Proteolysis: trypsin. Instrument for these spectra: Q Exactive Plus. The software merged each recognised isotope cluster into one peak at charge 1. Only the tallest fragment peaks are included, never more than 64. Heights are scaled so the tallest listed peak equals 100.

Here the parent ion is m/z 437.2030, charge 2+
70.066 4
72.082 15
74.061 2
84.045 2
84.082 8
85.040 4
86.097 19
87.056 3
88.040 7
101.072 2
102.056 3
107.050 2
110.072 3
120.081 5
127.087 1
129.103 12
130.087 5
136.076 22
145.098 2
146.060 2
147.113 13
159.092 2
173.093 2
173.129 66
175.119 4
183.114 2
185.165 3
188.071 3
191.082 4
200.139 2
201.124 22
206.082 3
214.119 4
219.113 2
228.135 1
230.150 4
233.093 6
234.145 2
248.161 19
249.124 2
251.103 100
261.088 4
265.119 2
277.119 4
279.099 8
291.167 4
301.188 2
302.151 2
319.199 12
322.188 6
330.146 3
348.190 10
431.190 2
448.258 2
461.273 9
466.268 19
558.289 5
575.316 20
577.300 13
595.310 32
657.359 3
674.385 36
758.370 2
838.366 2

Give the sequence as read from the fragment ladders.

The precursor ion at m/z 437.2030 carries charge 2+, so its neutral mass is 872.391 Da.

The y ladder begins at 19.018 (water plus a proton) and is read from the C-terminus:
y1 147.113: +128.095 = K
y2 248.161: +101.048 = T
y3 319.199: +71.038 = A
y4 466.268: +147.069 = F
y5 595.310: +129.042 = E
y6 758.370: +163.060 = Y
MH+ minus the last y ion: 115.03 = D

Matched peptide: DYEFATK. Calculated mass: 872.392 Da.

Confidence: 99%
What each peak is: 147.113 = y1, 248.161 = y2, 319.199 = y3, 466.268 = y4, 595.310 = y5, 758.370 = y6, 279.099 = b2, 129.103 = y1-H2O, 130.087 = y1-NH3, 230.150 = y2-H2O, 301.188 = y3-H2O, 448.258 = y4-H2O, 577.300 = y5-H2O, 261.088 = b2-H2O, 88.040 = a1, 251.103 = a2, 145.098 = int(AT-CO), 173.093 = int(AT), 219.113 = int(FA), 249.124 = int(EF-CO), 277.119 = int(EF), 74.061 = immonium T, 84.045 = immonium E-H2O, 84.082 = immonium K-NH3, 102.056 = immonium E, 120.081 = immonium F, 136.076 = immonium Y